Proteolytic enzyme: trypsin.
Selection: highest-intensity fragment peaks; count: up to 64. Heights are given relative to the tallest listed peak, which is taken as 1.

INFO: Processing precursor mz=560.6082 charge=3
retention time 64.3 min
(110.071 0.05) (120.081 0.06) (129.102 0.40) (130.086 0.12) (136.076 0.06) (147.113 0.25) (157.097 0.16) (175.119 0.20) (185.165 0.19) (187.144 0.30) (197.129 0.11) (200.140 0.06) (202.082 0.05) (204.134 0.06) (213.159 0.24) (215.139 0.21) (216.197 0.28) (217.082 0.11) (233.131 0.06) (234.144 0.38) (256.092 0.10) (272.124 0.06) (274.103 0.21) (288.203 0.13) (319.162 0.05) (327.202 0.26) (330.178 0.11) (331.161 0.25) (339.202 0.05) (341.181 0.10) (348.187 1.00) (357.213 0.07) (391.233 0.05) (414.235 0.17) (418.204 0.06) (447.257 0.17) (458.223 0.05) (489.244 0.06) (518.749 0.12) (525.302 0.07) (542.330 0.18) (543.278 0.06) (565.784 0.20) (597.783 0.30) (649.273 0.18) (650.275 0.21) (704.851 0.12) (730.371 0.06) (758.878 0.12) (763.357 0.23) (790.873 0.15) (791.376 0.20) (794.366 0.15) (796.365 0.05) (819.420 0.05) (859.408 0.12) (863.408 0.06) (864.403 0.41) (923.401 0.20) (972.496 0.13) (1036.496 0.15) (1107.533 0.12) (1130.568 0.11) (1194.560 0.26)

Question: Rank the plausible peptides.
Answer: VGDTISAIEC[Carbamidomethyl]RPM[Oxidation]SK
Certainty: 0.99

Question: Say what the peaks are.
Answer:
  129.102 a2
  130.086 y1-NH3
  147.113 y1
  157.097 b2
  234.144 y2
  256.092 internal GDT-H2O
  272.124 b3
  274.103 internal GDT
  414.235 y4-CH4SO
  518.749 y8 2+
  565.784 y10-CH4SO 2+
  597.783 y10 2+
  704.851 y12 2+
  730.371 y6-CH4SO
  758.878 y14-CH4SO 2+
  790.873 y14 2+
  791.376 y14 2+ M+1
  794.366 y6
  859.408 y7-CH4SO
  923.401 y7
  972.496 y8-CH4SO
  1036.496 y8
  1107.533 y9
  1130.568 y10-CH4SO
  1194.560 y10